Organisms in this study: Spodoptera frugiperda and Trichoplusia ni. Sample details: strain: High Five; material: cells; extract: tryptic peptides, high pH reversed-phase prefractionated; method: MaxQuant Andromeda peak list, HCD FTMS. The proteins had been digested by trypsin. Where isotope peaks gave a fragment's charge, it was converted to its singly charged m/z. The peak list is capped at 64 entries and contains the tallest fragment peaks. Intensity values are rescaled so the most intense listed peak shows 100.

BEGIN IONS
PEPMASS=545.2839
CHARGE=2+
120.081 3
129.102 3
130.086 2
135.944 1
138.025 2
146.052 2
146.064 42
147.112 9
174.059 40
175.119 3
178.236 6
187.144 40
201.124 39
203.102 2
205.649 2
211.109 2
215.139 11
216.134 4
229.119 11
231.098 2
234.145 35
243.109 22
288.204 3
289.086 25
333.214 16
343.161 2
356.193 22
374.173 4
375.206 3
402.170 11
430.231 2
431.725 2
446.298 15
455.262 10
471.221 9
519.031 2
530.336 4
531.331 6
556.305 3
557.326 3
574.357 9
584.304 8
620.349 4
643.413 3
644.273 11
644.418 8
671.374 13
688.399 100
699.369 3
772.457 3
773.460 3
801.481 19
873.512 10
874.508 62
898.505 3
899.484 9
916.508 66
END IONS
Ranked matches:
#1 (ac)-MDINQLVSK	confident
Theoretical neutral mass: 1088.5536 Da
Error: -0.3 ppm
Matched intensity: 74%
Cleavages seen: 8 of 8
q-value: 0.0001
Fragment assignments: 129.102 (y1-H2O), 130.086 (y1-NH3), 146.064 (a1), 147.112 (y1), 174.059 (b1), 201.124 (internal DI-CO), 215.139 (y4-NH3++), 216.134 (y2-H2O), 229.119 (internal DI), 234.145 (y2), 243.109 (internal NQ), 289.086 (b2), 333.214 (y3), 343.161 (internal DIN), 356.193 (internal INQ), 374.173 (a3), 402.170 (b3), 446.298 (y4), 455.262 (internal NQLV), 471.221 (internal DINQ), 557.326 (y5-NH3), 574.357 (y5), 644.273 (b5), 671.374 (y6-NH3), 688.399 (y6), 801.481 (y7), 898.505 (y8-H2O), 899.484 (y8-NH3), 916.508 (y8)